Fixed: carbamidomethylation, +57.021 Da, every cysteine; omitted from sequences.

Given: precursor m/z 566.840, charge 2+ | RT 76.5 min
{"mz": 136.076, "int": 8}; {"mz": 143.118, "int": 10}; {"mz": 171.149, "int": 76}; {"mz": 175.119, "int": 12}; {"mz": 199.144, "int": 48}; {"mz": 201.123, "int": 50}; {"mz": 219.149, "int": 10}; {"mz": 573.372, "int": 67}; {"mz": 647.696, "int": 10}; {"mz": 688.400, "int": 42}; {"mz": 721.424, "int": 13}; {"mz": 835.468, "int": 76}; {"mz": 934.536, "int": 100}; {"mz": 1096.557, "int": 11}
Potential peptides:
1. VVVFDISVVR	99%
Modified residues: none; Elemental formula: C53H89N13O14; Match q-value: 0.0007; Protein match: Leucine-rich repeat-containing protein 2 (Lrrc2, Q8VDB8); Location: 5-14
Interpreted peaks: a2 = 171.149, y1 = 175.119, b2 = 199.144, internal IS = 201.123, y5 = 573.372, y6 = 688.400, y7 = 835.468, y8 = 934.536

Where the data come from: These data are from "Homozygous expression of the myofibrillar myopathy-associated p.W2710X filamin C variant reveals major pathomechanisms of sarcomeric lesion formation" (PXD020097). The biological source of the sample is Mus musculus. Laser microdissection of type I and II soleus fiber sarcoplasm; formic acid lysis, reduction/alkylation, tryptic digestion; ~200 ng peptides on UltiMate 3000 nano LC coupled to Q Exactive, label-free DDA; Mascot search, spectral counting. Conditions of this sample: material: soleus muscle fiber sarcoplasm, laser-microdissected; extract: tryptic digest. Cleaved with trypsin. Spectrometer: Q Exactive.